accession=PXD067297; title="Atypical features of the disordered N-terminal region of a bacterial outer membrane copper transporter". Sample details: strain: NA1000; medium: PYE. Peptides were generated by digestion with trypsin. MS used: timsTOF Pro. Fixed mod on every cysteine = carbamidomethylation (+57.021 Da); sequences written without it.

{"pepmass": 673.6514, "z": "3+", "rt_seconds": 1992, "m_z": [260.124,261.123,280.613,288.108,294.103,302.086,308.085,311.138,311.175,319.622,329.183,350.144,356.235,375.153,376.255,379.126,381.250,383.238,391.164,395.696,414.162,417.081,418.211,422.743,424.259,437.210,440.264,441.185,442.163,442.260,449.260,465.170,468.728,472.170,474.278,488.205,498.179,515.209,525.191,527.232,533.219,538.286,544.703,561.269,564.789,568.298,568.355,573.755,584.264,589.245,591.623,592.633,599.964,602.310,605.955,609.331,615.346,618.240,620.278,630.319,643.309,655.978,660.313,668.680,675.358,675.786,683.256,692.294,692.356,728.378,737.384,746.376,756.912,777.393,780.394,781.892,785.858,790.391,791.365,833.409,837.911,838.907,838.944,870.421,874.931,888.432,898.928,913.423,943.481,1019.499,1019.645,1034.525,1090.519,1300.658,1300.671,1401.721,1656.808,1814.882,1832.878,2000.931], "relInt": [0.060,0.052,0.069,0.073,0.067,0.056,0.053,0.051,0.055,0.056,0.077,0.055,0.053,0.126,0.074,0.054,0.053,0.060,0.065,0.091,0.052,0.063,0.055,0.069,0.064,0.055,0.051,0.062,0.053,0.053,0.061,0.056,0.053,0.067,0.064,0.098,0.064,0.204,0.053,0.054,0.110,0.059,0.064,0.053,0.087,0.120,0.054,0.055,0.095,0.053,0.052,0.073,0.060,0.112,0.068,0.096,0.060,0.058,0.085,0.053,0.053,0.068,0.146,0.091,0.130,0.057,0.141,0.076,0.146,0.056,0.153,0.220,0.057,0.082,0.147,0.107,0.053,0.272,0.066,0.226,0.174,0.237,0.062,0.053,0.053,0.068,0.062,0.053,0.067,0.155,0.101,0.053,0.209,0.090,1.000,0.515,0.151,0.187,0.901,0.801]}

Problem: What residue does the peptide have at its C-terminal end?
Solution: Lysine, K.

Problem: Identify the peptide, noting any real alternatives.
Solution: GEGTDSATPLAWSHAEYVK (very high, 99%)

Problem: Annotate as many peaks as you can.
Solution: internal SAT 260.124, internal TDSA 375.153, b5-H2O 442.163, y4 538.286, y10^2 602.310, y5 609.331, b7 618.240, y12-H2O^2 692.356, y6-H2O 728.378, y6 746.376, y14^2 780.394, y7 833.409, y15^2 837.911, y16^2 888.432, y8 1019.499, y9 1090.519, y11 1300.671, y12 1401.721, y15-H2O 1656.808, y17-H2O 1814.882, y17 1832.878

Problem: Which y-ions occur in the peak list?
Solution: y4, y5, y6, y7, y8, y9, y10, y11, y12, y14, y15, y16 and y17.